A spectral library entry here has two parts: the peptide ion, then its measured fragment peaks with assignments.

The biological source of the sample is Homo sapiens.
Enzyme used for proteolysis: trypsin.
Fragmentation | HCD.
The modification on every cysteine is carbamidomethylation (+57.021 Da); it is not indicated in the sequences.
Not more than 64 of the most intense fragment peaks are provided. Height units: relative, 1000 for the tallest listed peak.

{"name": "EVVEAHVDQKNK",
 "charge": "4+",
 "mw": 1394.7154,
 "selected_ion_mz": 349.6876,
 "peak_list": [[102.056, 163, "a(1)"], [110.072, 479, "Imm-H"], [120.081, 84], [129.103, 646, "y(1)-H2O"], [130.087, 311, "y(1)-NH3"], [136.076, 218], [138.092, 99], [147.113, 346, "y(1)"], [152.046, 216], [153.030, 38], [155.118, 37], [159.113, 49], [180.041, 46], [183.113, 1000], [183.129, 45], [201.124, 261, "a(2)"], [209.105, 184, "internal AH"], [211.108, 112, "b(2)-H2O"], [217.083, 34], [222.123, 32], [229.119, 121, "b(2)"], [233.127, 42], [240.134, 105], [245.133, 77], [246.182, 80], [250.153, 218], [250.645, 464, "y(4)-NH3 2+"], [253.093, 108], [259.159, 151, "y(4) 2+"], [261.157, 132, "y(2)"], [284.172, 35], [301.128, 42], [305.053, 33], [320.135, 157, "internal EAH-H2O"], [323.635, 34], [328.495, 84], [328.824, 49], [334.827, 159], [336.658, 33], [338.149, 94, "internal EAH"], [345.175, 36], [352.162, 105, "internal HVD"], [389.877, 51, "y(10) 3+"], [404.172, 93], [411.729, 37], [414.113, 50], [420.729, 39], [421.240, 32], [423.199, 112, "internal AHVD"], [426.227, 86, "y(7)-NH3 2+"], [434.736, 170, "y(7) 2+"], [437.214, 36, "internal VEAH"], [441.204, 44], [470.256, 160, "y(8) 2+"], [475.290, 107], [500.282, 40, "y(4)-NH3"], [517.254, 51], [525.769, 235, "y(9)-H2O 2+"], [534.232, 159], [534.775, 201, "y(9) 2+"], [552.240, 124], [588.374, 35], [651.310, 34], [731.401, 89, "y(6)"]]}
ID confidence: 99%

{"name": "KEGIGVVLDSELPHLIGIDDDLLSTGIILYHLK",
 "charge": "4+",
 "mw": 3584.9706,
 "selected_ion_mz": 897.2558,
 "peak_list": [[110.072, 148, "Imm-H"], [129.103, 198, "y(1)-H2O"], [143.119, 79], [223.157, 97, "internal HL-CO"], [228.098, 78], [231.061, 73, "internal DD"], [235.120, 189, "internal PH"], [240.136, 90, "b(2)-H2O"], [251.152, 285, "internal HL"], [258.146, 97, "b(2)"], [260.198, 145, "y(2)"], [301.131, 196, "internal YH"], [346.090, 129, "internal DDD"], [350.149, 163], [378.144, 106], [397.257, 407, "y(3)"], [414.215, 345, "internal LYH"], [428.254, 83, "b(4)"], [461.289, 67, "internal LPHL"], [499.305, 66], [516.195, 89], [527.302, 159, "internal ILYH"], [560.322, 519, "y(4)"], [584.344, 204, "b(6)"], [629.281, 101], [640.386, 203], [673.407, 532, "y(5)"], [683.412, 199, "b(7)"], [697.413, 118], [737.903, 202, "b(14) 2+"], [780.448, 89], [786.492, 694, "y(6)"], [794.446, 202, "b(15) 2+"], [796.497, 118, "b(8)"], [810.495, 121], [850.988, 233, "b(16) 2+"], [879.508, 115], [880.000, 152], [885.490, 83], [899.578, 221, "y(7)"], [905.476, 62], [911.529, 253, "b(9)"], [936.039, 172, "b(18) 2+"], [956.598, 585, "y(8)"], [976.477, 262], [993.550, 82, "b(19) 2+"], [994.057, 112, "b(19) 2+ 13C"], [998.568, 148], [1051.074, 73, "b(20) 2+"], [1057.646, 374, "y(9)"], [1089.559, 153], [1091.624, 177], [1099.579, 85, "b(21)-H2O 2+"], [1108.583, 1000, "b(21) 2+"], [1127.601, 147, "b(11)"], [1144.678, 679, "y(10)"], [1151.126, 74], [1156.613, 80, "b(22)-NH3 2+"], [1165.124, 430, "b(22) 2+"], [1221.673, 75, "b(23) 2+"], [1240.684, 262, "b(12)"], [1257.760, 134, "y(11)"], [1305.650, 63], [1306.650, 64]]}
ID confidence: 99%